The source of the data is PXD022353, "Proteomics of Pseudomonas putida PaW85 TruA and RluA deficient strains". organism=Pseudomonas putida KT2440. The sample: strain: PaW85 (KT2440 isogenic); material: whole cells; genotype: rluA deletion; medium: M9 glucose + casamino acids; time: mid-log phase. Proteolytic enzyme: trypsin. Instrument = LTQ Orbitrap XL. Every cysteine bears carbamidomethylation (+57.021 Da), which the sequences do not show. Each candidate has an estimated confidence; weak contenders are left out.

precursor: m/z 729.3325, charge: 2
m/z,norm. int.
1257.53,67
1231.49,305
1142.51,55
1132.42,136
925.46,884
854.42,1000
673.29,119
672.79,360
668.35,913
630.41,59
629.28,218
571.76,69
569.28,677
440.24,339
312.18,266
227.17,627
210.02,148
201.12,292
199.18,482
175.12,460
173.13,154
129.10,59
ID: LSDGCAWVEQHR
Assignment confidence: near certain, 99%
Formula: C61H92N20O20S
Theoretical neutral mass: 1456.6517 Da
Bond coverage: 10 of 11
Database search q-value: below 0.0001
Source protein: DNA helicase-related protein (PP_3691, Q88GN0)
Location: 969-980
Measured neutral mass: 1456.650 Da
What each peak is:
- y1, 175.12
- y2, 312.18
- y3, 440.24
- y4, 569.28
- y5, 668.35
- y6, 854.42
- y7, 925.46
- y9, 1142.51
- y9(2+), 571.76
- y10, 1257.53
- y10(2+), 629.28
- y11(2+), 672.79
- b2, 201.12
- a2, 173.13